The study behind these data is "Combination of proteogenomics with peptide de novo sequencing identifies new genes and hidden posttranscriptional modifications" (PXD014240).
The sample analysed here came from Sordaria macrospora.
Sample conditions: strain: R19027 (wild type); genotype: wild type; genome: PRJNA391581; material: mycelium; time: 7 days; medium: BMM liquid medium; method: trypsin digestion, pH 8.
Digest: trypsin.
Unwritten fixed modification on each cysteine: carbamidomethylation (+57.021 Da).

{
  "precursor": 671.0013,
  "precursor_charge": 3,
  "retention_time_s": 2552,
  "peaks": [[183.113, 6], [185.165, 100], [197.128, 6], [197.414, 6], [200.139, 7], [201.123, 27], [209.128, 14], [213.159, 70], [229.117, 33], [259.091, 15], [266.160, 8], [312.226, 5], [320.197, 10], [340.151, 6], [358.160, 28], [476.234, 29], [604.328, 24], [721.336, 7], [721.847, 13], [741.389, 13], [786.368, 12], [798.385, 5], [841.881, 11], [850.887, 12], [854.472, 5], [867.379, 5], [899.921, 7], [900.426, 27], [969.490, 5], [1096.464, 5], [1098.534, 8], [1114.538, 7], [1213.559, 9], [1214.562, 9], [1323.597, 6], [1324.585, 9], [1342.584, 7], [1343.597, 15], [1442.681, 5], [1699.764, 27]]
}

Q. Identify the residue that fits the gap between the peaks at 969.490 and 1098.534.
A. gap=129.044; residue=glutamate (E); residue mass=129.043

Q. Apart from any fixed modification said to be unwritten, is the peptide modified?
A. No, none to report.

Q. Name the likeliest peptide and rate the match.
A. VLVEEVEDEDLHKPVSSS
How sure: 99%
Also possible: none in contention

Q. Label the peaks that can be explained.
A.
185.165 → a2
197.128 → int(PV)
201.123 → int(VE-CO)
213.159 → b2
229.117 → int(VE)
259.091 → int(EE)
266.160 → int(HK)
312.226 → b3
340.151 → int(VEE-H2O)
358.160 → int(VEE)
476.234 → y5
604.328 → y6
721.336 → y13^2
741.389 → y7
841.881 → y15-NH3^2
854.472 → y8
899.921 → y16^2
969.490 → y9
1098.534 → y10
1213.559 → y11
1214.562 → y11 isotope
1324.585 → y12-H2O
1699.764 → y15